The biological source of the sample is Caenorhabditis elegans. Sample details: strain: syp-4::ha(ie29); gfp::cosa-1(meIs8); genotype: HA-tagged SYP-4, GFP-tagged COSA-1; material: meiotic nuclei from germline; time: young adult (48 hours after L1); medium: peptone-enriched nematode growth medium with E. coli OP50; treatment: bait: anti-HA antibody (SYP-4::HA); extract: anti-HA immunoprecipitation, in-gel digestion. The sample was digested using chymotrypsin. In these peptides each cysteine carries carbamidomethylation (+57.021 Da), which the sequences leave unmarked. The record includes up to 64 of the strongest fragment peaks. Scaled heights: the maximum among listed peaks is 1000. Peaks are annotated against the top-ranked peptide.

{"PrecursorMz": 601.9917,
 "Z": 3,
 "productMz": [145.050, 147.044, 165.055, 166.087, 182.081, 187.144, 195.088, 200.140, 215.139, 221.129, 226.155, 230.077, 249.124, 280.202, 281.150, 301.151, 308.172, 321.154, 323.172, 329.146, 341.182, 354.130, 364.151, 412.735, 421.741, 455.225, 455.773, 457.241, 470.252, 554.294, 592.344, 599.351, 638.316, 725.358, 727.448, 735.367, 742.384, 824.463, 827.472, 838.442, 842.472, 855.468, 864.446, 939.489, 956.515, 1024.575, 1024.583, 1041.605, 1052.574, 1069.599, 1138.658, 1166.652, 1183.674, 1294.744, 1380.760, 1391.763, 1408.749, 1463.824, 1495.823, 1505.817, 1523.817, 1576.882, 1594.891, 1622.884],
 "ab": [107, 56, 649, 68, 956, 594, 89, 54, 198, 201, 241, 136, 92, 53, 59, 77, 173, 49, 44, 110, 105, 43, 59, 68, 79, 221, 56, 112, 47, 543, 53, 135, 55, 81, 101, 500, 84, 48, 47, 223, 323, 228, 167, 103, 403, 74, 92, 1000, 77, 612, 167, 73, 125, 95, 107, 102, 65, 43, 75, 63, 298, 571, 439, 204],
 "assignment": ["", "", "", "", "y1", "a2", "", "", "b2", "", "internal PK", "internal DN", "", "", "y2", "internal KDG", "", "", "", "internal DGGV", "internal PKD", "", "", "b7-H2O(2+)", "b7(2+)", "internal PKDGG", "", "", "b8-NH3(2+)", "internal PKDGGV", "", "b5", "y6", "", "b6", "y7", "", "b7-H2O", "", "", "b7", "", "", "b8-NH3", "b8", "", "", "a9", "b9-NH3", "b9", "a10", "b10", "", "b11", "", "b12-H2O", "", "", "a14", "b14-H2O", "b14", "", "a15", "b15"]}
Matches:
1. TLIRDKDNLPKDGGVY [firm]
Formula: C79H130N22O26
Bonds covered: 10 of 15
From protein: Lipid droplet localized protein (ldp-1, Q9GZE9)
Residues: 381-396
Taxon: Caenorhabditis elegans
Measured neutral mass: 1802.953 Da